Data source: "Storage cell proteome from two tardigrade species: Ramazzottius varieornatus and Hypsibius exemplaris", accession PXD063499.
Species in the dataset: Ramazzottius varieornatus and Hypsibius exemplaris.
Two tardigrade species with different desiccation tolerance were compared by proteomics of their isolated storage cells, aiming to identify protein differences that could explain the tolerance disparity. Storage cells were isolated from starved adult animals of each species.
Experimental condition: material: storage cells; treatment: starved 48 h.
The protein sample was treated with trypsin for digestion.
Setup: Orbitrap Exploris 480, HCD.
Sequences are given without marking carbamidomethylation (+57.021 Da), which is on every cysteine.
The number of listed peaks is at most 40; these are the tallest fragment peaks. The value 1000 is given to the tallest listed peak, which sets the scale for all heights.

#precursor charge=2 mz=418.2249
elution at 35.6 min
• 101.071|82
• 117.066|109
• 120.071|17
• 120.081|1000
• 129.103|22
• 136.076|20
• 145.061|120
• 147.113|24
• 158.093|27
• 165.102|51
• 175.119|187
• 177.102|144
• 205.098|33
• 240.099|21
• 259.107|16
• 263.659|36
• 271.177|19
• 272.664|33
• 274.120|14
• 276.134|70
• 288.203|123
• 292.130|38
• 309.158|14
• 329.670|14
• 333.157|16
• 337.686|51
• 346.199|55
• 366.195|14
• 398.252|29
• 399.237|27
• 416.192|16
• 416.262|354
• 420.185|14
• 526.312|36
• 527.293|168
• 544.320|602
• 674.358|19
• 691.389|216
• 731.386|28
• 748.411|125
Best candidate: SGFQQIR
Estimated confidence: 99%
Could also be: none
Modified residues: none; Molecular formula: C36H58N12O11; Theoretical neutral mass: 834.4348 Da; Mass error: +0.5 ppm; Bonds covered: 6 of 6; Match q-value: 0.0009; Organism: Ramazzottius varieornatus
Fragment annotation: Imm-Q 101.071 | a2 117.066 | Imm-F 120.081 | b2 145.061 | y1-17 158.093 | y1 175.119 | int(GF-28) 177.102 | int(GF) 205.098 | y2-17 271.177 | y4^2+ 272.664 | b3-18 274.120 | int(FQ) 276.134 | y2 288.203 | b3 292.130 | int(GFQ) 333.157 | y5-17^2+ 337.686 | y5^2+ 346.199 | y6-17^2+ 366.195 | y3-18 398.252 | y3-17 399.237 | y3 416.262 | b4 420.185 | y4-18 526.312 | y4-17 527.293 | y4 544.320 | y5-17 674.358 | y5 691.389 | y6-17 731.386 | y6 748.411